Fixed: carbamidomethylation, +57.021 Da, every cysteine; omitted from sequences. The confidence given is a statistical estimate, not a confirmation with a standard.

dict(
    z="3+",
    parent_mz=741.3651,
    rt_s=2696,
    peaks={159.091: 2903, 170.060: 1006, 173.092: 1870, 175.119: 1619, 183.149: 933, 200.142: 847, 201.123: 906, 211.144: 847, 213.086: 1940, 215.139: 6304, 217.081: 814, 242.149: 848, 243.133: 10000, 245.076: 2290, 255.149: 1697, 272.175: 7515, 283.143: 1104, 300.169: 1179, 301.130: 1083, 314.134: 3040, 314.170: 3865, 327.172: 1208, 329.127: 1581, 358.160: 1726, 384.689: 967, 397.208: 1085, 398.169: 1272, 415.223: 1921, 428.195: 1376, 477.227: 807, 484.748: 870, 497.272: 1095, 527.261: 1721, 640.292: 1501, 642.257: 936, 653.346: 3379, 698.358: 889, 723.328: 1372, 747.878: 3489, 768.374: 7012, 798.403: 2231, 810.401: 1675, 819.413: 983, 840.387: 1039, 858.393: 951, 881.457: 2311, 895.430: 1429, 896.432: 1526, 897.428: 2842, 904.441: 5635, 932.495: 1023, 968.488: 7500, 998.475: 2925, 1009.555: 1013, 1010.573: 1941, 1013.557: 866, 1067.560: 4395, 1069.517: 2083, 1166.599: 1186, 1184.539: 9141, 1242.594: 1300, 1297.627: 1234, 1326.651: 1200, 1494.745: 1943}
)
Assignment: LEATPDTPACVVSLN[Deamidated]GNHAVR (confidence 99%)
Mods: deamidation on N15; Mass error: -2.8 ppm; Matched intensity: 57%; Bond coverage: 12 of 20; Source protein: ATP-dependent 6-phosphofructokinase, platelet type (PFKP, Q01813); Taxon: Homo sapiens; Order not fixed by the main ion series: L1-E2, P5-D6, P8-A9, C10-V11, G16-V20
Fragment assignments:
243.133 → b2
968.488 → y9
768.374 → y7
215.139 → a2
904.441 → y17^2+
1067.560 → y10
314.170 → b3
747.878 → y14^2+
653.346 → y6
314.134 → internal TPD
881.457 → y8
798.403 → y15^2+
1494.745 → y14
213.086 → internal PD
415.223 → b4
173.092 → internal AT
527.261 → internal PACVV
175.119 → y1
329.127 → internal PAC
896.432 → b9
895.430 → y17-18^2+
428.195 → internal PACV
1326.651 → y12
397.208 → b4-18
384.689 → y7^2+
642.257 → internal PDTPAC
201.123 → internal SL
484.748 → y9^2+
217.081 → internal DT

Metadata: The origin of the sample is Homo sapiens. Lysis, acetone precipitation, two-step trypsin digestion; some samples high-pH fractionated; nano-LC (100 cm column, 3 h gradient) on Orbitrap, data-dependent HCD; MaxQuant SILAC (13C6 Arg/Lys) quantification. Conditions of this sample: strain: HCA2-hTert; material: primary fibroblasts; genotype: ATG5 knockout; treatment: heavy SILAC labeling (13C6 Arg, 13C6 Lys); time: 4 days of labeling; medium: SILAC MEM with 15% dialyzed FBS; setting: confluent quiescent culture; fraction: 3. Fragmentation type: HCD.